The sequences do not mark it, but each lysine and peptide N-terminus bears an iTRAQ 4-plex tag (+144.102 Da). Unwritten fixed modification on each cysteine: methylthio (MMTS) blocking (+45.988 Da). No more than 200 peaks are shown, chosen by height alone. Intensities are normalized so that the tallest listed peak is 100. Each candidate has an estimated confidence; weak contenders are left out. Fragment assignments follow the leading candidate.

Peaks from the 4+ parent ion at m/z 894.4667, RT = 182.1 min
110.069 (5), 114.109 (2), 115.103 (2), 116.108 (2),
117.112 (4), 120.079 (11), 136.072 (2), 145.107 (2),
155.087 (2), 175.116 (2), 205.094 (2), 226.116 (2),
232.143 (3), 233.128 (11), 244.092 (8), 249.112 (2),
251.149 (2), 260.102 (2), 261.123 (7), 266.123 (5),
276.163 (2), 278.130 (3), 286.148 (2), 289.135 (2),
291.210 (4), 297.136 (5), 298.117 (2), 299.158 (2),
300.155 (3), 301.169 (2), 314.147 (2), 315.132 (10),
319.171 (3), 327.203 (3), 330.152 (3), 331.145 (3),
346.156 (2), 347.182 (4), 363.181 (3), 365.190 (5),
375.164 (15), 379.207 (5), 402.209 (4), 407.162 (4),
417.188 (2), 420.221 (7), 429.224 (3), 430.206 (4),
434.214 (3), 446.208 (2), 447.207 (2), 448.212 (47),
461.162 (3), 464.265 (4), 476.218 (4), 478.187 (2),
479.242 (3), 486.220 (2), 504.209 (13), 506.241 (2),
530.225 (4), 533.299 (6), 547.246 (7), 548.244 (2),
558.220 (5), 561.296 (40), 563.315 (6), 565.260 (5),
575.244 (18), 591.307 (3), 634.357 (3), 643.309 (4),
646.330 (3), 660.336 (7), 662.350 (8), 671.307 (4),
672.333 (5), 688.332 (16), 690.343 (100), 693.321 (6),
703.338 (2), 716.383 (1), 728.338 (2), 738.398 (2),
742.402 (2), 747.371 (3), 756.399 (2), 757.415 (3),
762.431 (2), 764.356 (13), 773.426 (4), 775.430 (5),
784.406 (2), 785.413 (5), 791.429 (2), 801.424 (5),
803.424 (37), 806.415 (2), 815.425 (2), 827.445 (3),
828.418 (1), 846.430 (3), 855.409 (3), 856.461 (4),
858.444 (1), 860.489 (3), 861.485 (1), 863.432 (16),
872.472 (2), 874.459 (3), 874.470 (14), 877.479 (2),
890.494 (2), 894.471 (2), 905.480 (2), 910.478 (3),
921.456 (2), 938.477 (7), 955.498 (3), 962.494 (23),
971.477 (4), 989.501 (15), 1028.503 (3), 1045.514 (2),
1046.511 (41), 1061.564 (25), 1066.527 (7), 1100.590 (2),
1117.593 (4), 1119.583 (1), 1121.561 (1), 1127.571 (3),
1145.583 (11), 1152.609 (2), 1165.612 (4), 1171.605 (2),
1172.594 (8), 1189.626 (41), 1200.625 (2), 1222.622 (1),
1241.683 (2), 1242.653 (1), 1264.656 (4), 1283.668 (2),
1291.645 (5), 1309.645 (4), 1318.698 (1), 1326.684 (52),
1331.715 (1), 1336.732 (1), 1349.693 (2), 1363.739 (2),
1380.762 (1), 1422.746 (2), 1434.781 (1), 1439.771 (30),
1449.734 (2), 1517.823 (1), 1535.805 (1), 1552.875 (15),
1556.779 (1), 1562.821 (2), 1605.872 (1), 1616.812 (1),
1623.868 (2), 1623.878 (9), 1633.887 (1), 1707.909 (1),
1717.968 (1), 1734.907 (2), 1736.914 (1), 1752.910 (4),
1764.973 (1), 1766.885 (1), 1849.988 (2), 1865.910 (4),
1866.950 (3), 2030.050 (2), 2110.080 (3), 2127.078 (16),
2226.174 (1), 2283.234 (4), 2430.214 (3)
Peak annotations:
m/z 175.12: y1 +R
m/z 363.18: y3 +GM
m/z 434.21: y4 +A
m/z 565.26: y5 +M
m/z 693.32: y6 +Q
m/z 764.36: y7 +A
m/z 863.43: y8 +V
m/z 962.49: y9 +V
m/z 1061.56: y10 +V
m/z 1189.63: y11 +Q
m/z 1326.68: y12 +H
m/z 1439.77: y13 +L
m/z 1552.88: y14 +L
m/z 1623.88: y15 +A
m/z 1752.91: y16 +E
m/z 1866.95: y17 +N
m/z 2030.05: y18 +Y
m/z 2127.08: y19 +P
m/z 2226.17: y20 +V
m/z 2430.21: y22 +FG
m/z 232.14: b1 +S
m/z 319.17: b2 +S
m/z 448.21: b3 +E
m/z 561.30: b4 +I
m/z 690.34: b5 +E
m/z 803.42: b6 +I
m/z 874.46: b7 +A
m/z 989.50: b8 +D
m/z 1046.51: b9 +G
m/z 1145.58: b10 +V
m/z 1349.69: b12 +FG
m/z 289.14: y2-NH3
m/z 346.16: y3-NH3
m/z 417.19: y4-NH3
m/z 1172.59: y11-NH3
m/z 1309.65: y12-NH3
m/z 1422.75: y13-NH3
m/z 1535.81: y14-NH3
m/z 1734.91: y16-H2O
m/z 2110.08: y19-NH3
m/z 301.17: b2-H2O
m/z 430.21: b3-H2O
m/z 672.33: b5-H2O
m/z 785.41: b6-H2O
m/z 856.46: b7-H2O
m/z 971.48: b8-H2O
m/z 1028.50: b9-H2O
m/z 1127.57: b10-H2O
m/z 1562.82: b28-NH3^2
m/z 420.22: a3
m/z 662.35: a5
m/z 775.43: a6
m/z 1117.59: a10
m/z 233.13: internal PY-CO
m/z 244.09: internal NE
m/z 251.15: internal LH
m/z 261.12: internal PY
m/z 266.12: internal HQ
m/z 300.16: internal IAD
m/z 315.13: internal NEA
m/z 327.20: internal QVV
m/z 331.15: internal AQM
m/z 375.16: internal PYN
m/z 379.21: internal LHQ
m/z 464.27: internal HQVV
m/z 504.21: internal PYNE
m/z 575.24: internal PYNEA
m/z 688.33: internal PYNEAL
m/z 110.07: imm. H
m/z 120.08: imm. F
m/z 114.11: reporter
m/z 115.10: reporter
m/z 116.11: reporter
m/z 117.11: reporter
Best candidate: SSEIEIADGVFGVPYNEALLHQVVVAQMAGMR
Assignment confidence: very high
Competing matches: none close
Monoisotopic mass: 3573.8082 Da
Precursor error: +8.3 ppm
Intensity explained: 74%
Protein: Large ribosomal subunit protein uL4 (rplD, B5ELY0)
Position in protein: 13-44
Observed mass: 3573.838 Da

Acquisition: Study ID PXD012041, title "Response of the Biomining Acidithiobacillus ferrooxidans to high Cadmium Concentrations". Sample: Acidithiobacillus ferrooxidans ATCC 53993. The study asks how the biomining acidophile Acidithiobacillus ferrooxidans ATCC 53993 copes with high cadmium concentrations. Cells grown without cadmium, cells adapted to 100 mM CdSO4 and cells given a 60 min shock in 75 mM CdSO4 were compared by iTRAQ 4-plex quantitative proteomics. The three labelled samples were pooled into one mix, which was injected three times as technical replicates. Conditions of this sample: strain: ATCC 53993; material: cells; itraq mix: control (114), adapted to 100 mM CdSO4 (115), 60 min shock in 75 mM CdSO4 (116). Enzyme used for proteolysis: trypsin. MS instrument: TripleTOF 5600.